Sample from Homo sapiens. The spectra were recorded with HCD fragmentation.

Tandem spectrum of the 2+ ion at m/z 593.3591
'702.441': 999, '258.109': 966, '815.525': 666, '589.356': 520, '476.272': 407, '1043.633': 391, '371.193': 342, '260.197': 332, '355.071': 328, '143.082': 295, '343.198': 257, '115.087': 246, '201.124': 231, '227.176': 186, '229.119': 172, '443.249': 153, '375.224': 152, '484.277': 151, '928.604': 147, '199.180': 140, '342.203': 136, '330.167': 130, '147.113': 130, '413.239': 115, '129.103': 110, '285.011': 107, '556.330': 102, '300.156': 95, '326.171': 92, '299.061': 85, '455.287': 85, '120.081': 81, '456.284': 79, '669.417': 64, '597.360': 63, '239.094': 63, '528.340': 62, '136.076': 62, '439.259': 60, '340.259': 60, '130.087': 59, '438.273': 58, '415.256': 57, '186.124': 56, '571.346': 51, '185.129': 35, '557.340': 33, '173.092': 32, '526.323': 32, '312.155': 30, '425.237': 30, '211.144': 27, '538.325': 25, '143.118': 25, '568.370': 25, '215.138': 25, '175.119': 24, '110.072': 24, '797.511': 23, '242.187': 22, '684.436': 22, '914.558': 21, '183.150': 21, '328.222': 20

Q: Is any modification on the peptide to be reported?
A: No, none.

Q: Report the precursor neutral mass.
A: Take the m/z, subtract 1.00728, multiply what remains by 2, and you get 1184.704 Da.

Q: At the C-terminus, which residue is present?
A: K (lysine).

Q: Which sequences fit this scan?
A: AADLLLLTDLK (prob. 0.99)

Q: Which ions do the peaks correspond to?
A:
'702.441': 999 y6+, '258.109': 966 b3+, '815.525': 666 y7+, '589.356': 520 y5+, '476.272': 407 y4+, '1043.633': 391 y9+, '371.193': 342 b4+, '260.197': 332 y2+, '355.071': 328 unknown, '143.082': 295 b2+, '343.198': 257 a4+, '115.087': 246 a2+, '201.124': 231 DL-CO internal, '227.176': 186 LL internal, '229.119': 172 DL internal, '443.249': 153 LLTD internal, '375.224': 152 y3+, '484.277': 151 b5+, '928.604': 147 y8+, '199.180': 140 LL-CO internal, '342.203': 136 DLL internal, '330.167': 130 LTD internal, '147.113': 130 y1+, '413.239': 115 ADLL internal, '129.103': 110 y1-H2O+, '285.011': 107 unknown, '556.330': 102 unknown, '300.156': 95 ADL internal, '326.171': 92 unknown, '299.061': 85 unknown, '455.287': 85 DLLL internal, '120.081': 81 unknown, '456.284': 79 a5+, '669.417': 64 unknown, '597.360': 63 b6+, '239.094': 63 unknown, '528.340': 62 unknown, '136.076': 62 unknown, '439.259': 60 unknown, '340.259': 60 LLL internal, '130.087': 59 y1-NH3+, '438.273': 58 unknown, '415.256': 57 unknown, '186.124': 56 unknown, '571.346': 51 y5-H2O+, '185.129': 35 unknown, '557.340': 33 unknown, '173.092': 32 unknown, '526.323': 32 unknown, '312.155': 30 LTD-H2O internal, '425.237': 30 unknown, '211.144': 27 unknown, '538.325': 25 unknown, '143.118': 25 unknown, '568.370': 25 unknown, '215.138': 25 LT internal, '175.119': 24 unknown, '110.072': 24 unknown, '797.511': 23 y7-H2O+, '242.187': 22 y2-H2O+, '684.436': 22 y6-H2O+, '914.558': 21 unknown, '183.150': 21 unknown, '328.222': 20 LLT internal

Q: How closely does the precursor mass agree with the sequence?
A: The calculated m/z comes out at 593.3581, for an error of +1.7 ppm.

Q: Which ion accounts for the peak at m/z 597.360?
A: The ion b6+ accounts for m/z 597.360: the first 6 residues (AADLLL), charge 1+.

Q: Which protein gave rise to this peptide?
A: Gigaxonin (GAN, Q9H2C0), residues 108 to 118.

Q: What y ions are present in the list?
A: y1, y2, y3, y4, y5, y6, y7, y8 and y9.